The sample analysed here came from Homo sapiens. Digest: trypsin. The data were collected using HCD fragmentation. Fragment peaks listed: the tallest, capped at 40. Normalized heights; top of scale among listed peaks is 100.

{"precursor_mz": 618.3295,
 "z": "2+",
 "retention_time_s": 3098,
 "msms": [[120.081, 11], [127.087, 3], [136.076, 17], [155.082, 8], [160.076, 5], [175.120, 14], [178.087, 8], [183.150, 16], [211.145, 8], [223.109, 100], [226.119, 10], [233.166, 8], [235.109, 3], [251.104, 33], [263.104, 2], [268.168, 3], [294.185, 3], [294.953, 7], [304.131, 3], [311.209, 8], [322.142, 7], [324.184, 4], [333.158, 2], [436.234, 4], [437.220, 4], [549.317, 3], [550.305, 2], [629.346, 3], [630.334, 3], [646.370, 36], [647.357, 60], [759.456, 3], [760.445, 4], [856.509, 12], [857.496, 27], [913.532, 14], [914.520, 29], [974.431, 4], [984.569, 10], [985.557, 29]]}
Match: SYAGPLPIFN[Deamidated]R (99%)
Elemental formula: C58H86N14O16 | Calculated mass: 1234.6346 Da | Mass error: +7.9 ppm | Explained intensity: 76% | Bond coverage: 8 of 10 | Neutral mass: 1234.644 Da
Peak identities:
* 120.081 = imm F
* 127.087 = internal GP-CO
* 136.076 = imm Y
* 155.082 = internal GP
* 175.120 = y1
* 183.150 = internal PL-CO
* 211.145 = internal PL
* 223.109 = a2
* 226.119 = internal AGP
* 235.109 = internal YA
* 251.104 = b2
* 263.104 = internal FN[Deamidated]
* 268.168 = internal GPL
* 304.131 = b3-H2O
* 322.142 = b3
* 324.184 = y5++
* 437.220 = y3
* 550.305 = y4
* 630.334 = y5-NH3
* 647.357 = y5
* 760.445 = y6
* 857.496 = y7
* 914.520 = y8
* 985.557 = y9